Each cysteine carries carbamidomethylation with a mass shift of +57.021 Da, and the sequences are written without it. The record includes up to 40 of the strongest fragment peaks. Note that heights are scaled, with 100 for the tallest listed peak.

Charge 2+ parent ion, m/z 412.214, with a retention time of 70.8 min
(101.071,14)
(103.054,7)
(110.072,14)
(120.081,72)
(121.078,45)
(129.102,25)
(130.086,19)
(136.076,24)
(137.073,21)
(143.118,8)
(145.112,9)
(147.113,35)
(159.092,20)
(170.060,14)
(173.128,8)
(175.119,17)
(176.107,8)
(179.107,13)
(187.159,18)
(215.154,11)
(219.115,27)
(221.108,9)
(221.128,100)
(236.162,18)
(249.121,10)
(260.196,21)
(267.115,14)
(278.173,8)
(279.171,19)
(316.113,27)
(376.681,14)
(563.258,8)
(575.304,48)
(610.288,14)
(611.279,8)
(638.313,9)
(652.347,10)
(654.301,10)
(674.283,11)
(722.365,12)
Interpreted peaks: y_1 +K (147.113), y_2 +L (260.196), y_5 +AED (575.304), y_6 +F (722.365), b_2 +TF (249.121), y_1-H2O (129.102), y_1-NH3 (130.086), a_2 (221.128), int(AED) (316.113), immonium F (120.081)
Putative peptide: TFAEDLK [highly likely]
Modified residues: none | Calculated mass: 822.4123 Da | Intensity explained: 46% | Backbone bonds with an ion: 4 of 6 | Precursor neutral mass: 822.413 Da | Residues the ladder does not order: A3-D5

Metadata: Species of origin: Physcomitrium patens. Experimental condition: material: protonema; treatment: high light; time: 1 h; mixed genotypes: wild type background (plastid roGFP2 sensor line) and gr1 knockout. enzyme=trypsin. Instrument and fragmentation method: Q Exactive, HCD.